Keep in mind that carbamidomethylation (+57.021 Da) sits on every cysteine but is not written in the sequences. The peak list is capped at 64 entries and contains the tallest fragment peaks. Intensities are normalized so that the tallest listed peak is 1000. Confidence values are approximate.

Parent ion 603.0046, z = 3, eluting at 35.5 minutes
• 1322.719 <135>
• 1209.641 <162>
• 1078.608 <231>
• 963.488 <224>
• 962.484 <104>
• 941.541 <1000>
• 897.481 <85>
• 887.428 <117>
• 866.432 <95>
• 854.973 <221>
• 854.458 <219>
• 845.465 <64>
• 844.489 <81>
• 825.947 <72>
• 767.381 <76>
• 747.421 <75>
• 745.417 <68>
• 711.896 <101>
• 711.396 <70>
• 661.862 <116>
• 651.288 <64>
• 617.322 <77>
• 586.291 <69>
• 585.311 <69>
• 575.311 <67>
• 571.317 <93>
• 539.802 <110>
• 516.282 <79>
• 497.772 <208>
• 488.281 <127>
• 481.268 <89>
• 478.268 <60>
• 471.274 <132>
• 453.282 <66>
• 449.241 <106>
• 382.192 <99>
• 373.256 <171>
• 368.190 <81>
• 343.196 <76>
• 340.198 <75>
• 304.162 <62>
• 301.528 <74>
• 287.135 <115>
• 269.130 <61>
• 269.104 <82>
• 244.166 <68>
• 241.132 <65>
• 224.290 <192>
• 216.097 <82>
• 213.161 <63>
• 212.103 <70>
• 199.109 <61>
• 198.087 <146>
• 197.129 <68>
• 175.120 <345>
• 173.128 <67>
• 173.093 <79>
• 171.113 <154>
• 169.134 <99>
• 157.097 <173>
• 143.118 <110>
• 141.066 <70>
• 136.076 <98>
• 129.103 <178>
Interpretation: VGGTAVLMHPVKEDVVR (secure)
Molecular formula: C79H135N23O23S
Calculated mass: 1805.9822 Da
Matched intensity: 61%
Bonds covered: 13 of 16
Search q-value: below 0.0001
Interpreted peaks: 129.103 (a2); 143.118 (AV-CO internal); 157.097 (b2); 169.134 (PV-CO internal); 171.113 (AV internal); 173.093 (TA internal); 175.120 (y1); 197.129 (PV internal); 198.087 (GGT-H2O internal); 216.097 (GGT internal); 269.104 (MH internal); 287.135 (GGTA internal); 368.190 (b5-H2O); 373.256 (y3); 382.192 (LMH internal); 471.274 (y8 2+); 488.281 (y4); 539.802 (y9 2+); 617.322 (y5); 661.862 (y11 2+); 711.396 (y12 2+); 711.896 (y12 2+ iso1); 745.417 (y6); 825.947 (y15 2+); 844.489 (y7); 845.465 (y16-H2O 2+); 854.458 (y16 2+); 941.541 (y8); 1078.608 (y9); 1209.641 (y10); 1322.719 (y11)

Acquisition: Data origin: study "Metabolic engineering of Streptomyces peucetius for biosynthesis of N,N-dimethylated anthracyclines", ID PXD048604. Sample source (organism): Streptomyces peucetius subsp. caesius. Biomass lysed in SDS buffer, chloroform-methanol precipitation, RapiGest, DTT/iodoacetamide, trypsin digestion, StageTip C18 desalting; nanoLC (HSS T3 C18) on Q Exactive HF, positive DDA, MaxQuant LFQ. Protease used: trypsin. Mass spectrometer Q Exactive HF, fragmentation HCD.